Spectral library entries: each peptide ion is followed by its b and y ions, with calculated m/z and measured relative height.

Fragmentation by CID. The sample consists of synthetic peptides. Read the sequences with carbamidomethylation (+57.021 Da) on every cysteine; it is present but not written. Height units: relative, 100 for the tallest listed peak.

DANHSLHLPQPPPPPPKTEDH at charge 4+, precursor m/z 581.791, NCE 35
187.071;1% <b2>
200.577;1% <y3^2>
210.434;1% <y5^3>
251.101;1% <y4^2>
259.121;2% <b7^3>
263.106;1% <b5^2>
271.104;2% <y2>
275.136;1% <y7^3>
301.114;1% <b3>
307.487;1% <y8^3>
315.148;1% <y5^2>
329.167;1% <b9^3>
371.853;1% <b10^3>
372.189;2% <y10^3>
388.178;13% <b7^2>
400.146;2% <y3>
404.540;18% <y11^3>
412.201;4% <y7^2>
436.555;9% <b12^3>
438.173;3% <b4>
444.720;17% <b8^2>
447.226;2% <y12^3>
460.727;5% <y8^2>
493.246;6% <b9^2>
501.194;8% <y4>
501.256;8% <b14^3>
509.254;21% <y9^2>
517.272;15% <y14^3>
525.205;10% <b5>
557.275;36% <b10^2>
562.958;26% <y15^3>
600.653;4% <y16^3>
606.306;100% <y11^2>
608.657;4% <b17^3>
629.289;3% <y5>
638.289;6% <b6>
654.328;13% <b12^2>
670.336;4% <y12^2>
675.350;7% <y18^3>
685.353;19% <b19^3>
702.855;6% <b13^2>
713.364;5% <y19^3>
718.862;12% <y13^2>
723.696;8% <b20^3>
726.342;15% <y6>
751.381;6% <b14^2>
775.348;13% <b7>
775.404;13% <y14^2>
799.907;2% <b15^2>
823.394;13% <y7>
848.434;1% <b16^2>
888.432;30% <b8>
900.476;1% <y16^2>
912.481;1% <b17^2>
920.447;6% <y8>
985.485;1% <b9>
1012.521;1% <y18^2>
1017.500;5% <y9>
1027.526;1% <b19^2>
1069.542;1% <y19^2>
1113.544;2% <b10>
1114.553;2% <y10>
1210.596;1% <b11>
1211.605;1% <y11>
1307.649;1% <b12>
1339.664;1% <y12>
1436.717;1% <y13>

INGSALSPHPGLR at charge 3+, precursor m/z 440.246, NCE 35
173.116;1% <y3^2>
175.119;1% <y1>
221.642;1% <y4^2>
228.134;10% <b2>
285.156;1% <b3>
288.203;1% <y2>
290.172;5% <y5^2>
338.698;13% <y6^2>
345.224;1% <y3>
372.188;1% <b4>
382.214;19% <y7^2>
438.756;1% <y8^2>
442.277;2% <y4>
443.225;1% <b5>
474.275;37% <y9^2>
517.791;9% <y10^2>
546.301;100% <y11^2>
556.309;1% <b6>
579.336;1% <y5>
603.323;41% <y12^2>
643.341;1% <b7>
676.389;3% <y6>
740.394;1% <b8>
763.421;1% <y7>
876.505;1% <y8>
947.542;1% <y9>
1031.527;1% <b11>

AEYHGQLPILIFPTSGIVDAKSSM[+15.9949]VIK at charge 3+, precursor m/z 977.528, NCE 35
297.170;1% <y5^2>
340.686;1% <y6^2>
359.265;3% <y3>
364.150;1% <b3>
400.190;1% <b7^2>
404.733;1% <y7^2>
440.252;3% <y8^2>
448.717;5% <b8^2>
497.766;4% <y9^2>
501.209;14% <b4>
505.259;7% <b9^2>
506.301;3% <y4>
558.231;4% <b5>
561.801;29% <b10^2>
593.333;3% <y5>
603.842;4% <y11^2>
618.343;15% <b11^2>
632.352;4% <y12^2>
675.869;8% <y13^2>
680.365;16% <y6>
686.289;17% <b6>
691.877;7% <b12^2>
774.919;54% <y15^2>
790.927;1% <b14^2>
799.373;59% <b7>
808.460;9% <y7>
834.443;7% <b15^2>
848.453;36% <y16^2>
862.954;9% <b16^2>
879.497;16% <y8>
896.426;6% <b8>
961.537;25% <y18^2>
969.030;21% <b18^2>
994.524;15% <y9>
1009.510;20% <b9>
1018.079;5% <y19^2>
1026.544;5% <b19^2>
1066.605;100% <y20^2>
1093.592;26% <y10>
1122.594;39% <b10>
1123.147;39% <y21^2>
1126.110;8% <b21^2>
1187.177;14% <y22^2>
1206.676;12% <y11>
1213.142;6% <b23^2>
1215.688;60% <y23^2>
1235.678;53% <b11>
1263.698;24% <y12>
1284.217;2% <y24^2>
1336.194;3% <b25^2>
1350.730;7% <y13>
1365.749;7% <y25^2>
1382.747;47% <b12>
1451.777;8% <y14>
1479.799;3% <b13>
1548.830;42% <y15>
1580.847;3% <b14>
1667.879;1% <b15>
1695.899;11% <y16>
1724.901;2% <b16>
1808.983;4% <y17>
1837.985;2% <b17>
1937.053;1% <b18>

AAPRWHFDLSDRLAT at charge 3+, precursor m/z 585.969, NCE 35
191.103;1% <y2>
230.648;1% <y4^2>
240.134;1% <b3>
288.161;1% <y5^2>
304.187;1% <y3>
331.677;1% <y6^2>
360.190;27% <b6^2>
388.219;2% <y7^2>
396.235;4% <b4>
433.725;33% <b7^2>
445.733;1% <y8^2>
460.288;8% <y4>
491.238;48% <b8^2>
519.267;5% <y9^2>
547.780;28% <b9^2>
575.315;8% <y5>
582.315;1% <b5>
587.796;1% <y10^2>
591.296;1% <b10^2>
648.810;6% <b11^2>
662.347;40% <y6>
680.836;1% <y11^2>
719.374;34% <b6>
726.860;5% <b12^2>
775.431;41% <y7>
783.402;8% <b13^2>
807.413;100% <y13^2>
818.921;41% <b14^2>
842.931;1% <y14^2>
866.442;1% <b7>
890.458;43% <y8>
981.469;2% <b8>
1037.526;12% <y9>
1094.553;1% <b9>
1174.585;1% <y10>
1296.612;1% <b11>
1360.664;1% <y11>

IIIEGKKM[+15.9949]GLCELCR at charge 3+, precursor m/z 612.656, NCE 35
175.119;1% <y1>
224.620;1% <y3^2>
227.175;7% <b2>
289.142;1% <y4^2>
335.150;1% <y2>
340.259;2% <b3>
369.157;1% <y5^2>
448.234;2% <y3>
454.210;1% <y7^2>
465.278;1% <b8^2>
469.302;1% <b4>
526.324;2% <b5>
527.728;2% <y8^2>
550.331;2% <b10^2>
577.276;4% <y4>
591.775;65% <y9^2>
630.346;1% <b11^2>
654.419;1% <b6>
655.823;3% <y10^2>
684.333;19% <y11^2>
694.867;1% <b12^2>
737.307;6% <y5>
748.855;21% <y12^2>
751.409;1% <b13^2>
782.513;1% <b7>
805.397;100% <y13^2>
831.425;1% <b14^2>
850.391;1% <y6>
861.939;5% <y14^2>
907.412;2% <y7>
986.570;1% <b9>
1054.448;1% <y8>
1099.654;1% <b10>
1182.543;1% <y9>
1259.685;1% <b11>

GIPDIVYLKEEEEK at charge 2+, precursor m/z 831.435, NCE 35
268.166;1% <b3>
276.155;1% <y2>
383.193;1% <b4>
405.198;1% <y3>
496.277;1% <b5>
500.297;1% <b9^2>
534.241;2% <y4>
534.266;2% <y8^2>
583.801;1% <y9^2>
595.345;1% <b6>
629.340;1% <b11^2>
640.343;8% <y10^2>
663.283;3% <y5>
693.861;1% <b12^2>
697.856;1% <y11^2>
746.383;100% <y12^2>
758.383;2% <b13^2>
758.408;2% <b7>
791.378;5% <y6>
802.924;1% <y13^2>
871.492;2% <b8>
904.462;4% <y7>
999.587;1% <b9>
1067.526;10% <y8>
1128.630;1% <b10>
1166.594;6% <y9>
1257.672;1% <b11>
1279.678;1% <y10>
1386.715;3% <b12>
1394.705;1% <y11>
1491.758;2% <y12>
1515.758;1% <b13>

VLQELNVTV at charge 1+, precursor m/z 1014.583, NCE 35
318.202;1% <y3>
341.218;1% <b3>
432.245;1% <y4>
470.261;2% <b4>
545.329;1% <y5>
583.345;7% <b5>
674.372;1% <y6>
697.388;12% <b6>
796.456;100% <b7>
802.430;3% <y7>
897.504;36% <b8>
915.515;1% <y8>